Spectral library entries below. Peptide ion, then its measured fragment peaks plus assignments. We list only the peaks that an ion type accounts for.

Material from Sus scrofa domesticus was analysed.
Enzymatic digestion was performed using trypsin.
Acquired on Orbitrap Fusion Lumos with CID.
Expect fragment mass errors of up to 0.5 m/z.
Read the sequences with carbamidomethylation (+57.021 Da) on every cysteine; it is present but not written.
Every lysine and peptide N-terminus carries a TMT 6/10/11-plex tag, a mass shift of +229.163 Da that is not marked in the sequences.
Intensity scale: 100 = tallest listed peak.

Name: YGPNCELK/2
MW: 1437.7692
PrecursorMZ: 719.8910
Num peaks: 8
376.27 25 y1
393.08 20 b1
489.35 26 y2
710.90 100 precursor-H2O^2+
950.34 23 b6
989.44 19 y6
1046.47 54 y7
1063.49 22 b7
Certainty: probable, 95%